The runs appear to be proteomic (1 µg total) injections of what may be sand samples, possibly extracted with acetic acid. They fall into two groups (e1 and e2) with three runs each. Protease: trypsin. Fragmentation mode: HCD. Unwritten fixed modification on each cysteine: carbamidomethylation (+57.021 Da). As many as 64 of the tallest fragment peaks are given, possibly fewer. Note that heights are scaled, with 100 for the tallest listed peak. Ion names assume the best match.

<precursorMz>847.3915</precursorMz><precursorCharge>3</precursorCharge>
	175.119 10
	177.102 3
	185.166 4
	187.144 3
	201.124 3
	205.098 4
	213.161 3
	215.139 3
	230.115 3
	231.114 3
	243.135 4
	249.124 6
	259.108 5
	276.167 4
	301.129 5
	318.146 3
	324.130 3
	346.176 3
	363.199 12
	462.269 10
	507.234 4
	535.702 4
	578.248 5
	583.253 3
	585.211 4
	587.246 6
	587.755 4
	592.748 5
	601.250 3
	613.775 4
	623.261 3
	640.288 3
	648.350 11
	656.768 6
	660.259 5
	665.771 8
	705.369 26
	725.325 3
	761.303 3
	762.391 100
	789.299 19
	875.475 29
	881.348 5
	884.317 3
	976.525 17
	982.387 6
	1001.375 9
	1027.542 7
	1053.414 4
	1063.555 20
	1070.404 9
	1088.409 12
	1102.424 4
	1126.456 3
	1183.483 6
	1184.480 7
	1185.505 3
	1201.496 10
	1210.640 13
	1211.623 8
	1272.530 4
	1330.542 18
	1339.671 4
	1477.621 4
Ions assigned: 175.119 y1 +R, 276.167 y2 +T, 363.199 y3 +S, 462.269 y4 +V, 648.350 y5 +W, 705.369 y6 +G, 762.391 y7 +G, 875.475 y8 +L, 976.525 y9 +T, 1063.555 y10 +S, 1339.671 y12 +EF, 205.098 b2 +GF, 660.259 b6, 789.299 b7 +E, 1001.375 b9 +PD, 1088.409 b10 +S, 1201.496 b11 +I, 601.250 b11++, 1330.542 b12 +E, 665.771 b12++, 1477.621 b13 +F, 346.176 y3-NH3, 1070.404 b10-H2O, 535.702 b10-H2O++, 1183.483 b11-H2O, 656.768 b12-H2O++, 177.102 a2, 761.303 a7, 187.144 internal TL-CO, 201.124 internal SI, 215.139 internal TL, 231.114 internal FT-H2O, 243.135 internal IE, 249.124 internal FT, 301.129 internal GGW, 324.130 internal GHE, 1184.480 b11-H2O 13C
Likeliest peptide: GFTCGHEPDSIEFSTLGGWVSTR 99%
PTMs: only the fixed ones
Theoretical neutral mass: 2539.1438 Da
Precursor mass error: +3.5 ppm
Explained intensity: 77%
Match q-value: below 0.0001
Observed mass: 2539.153 Da
Order not shown by the fragments: G1-F2, T3-H6, P8-D9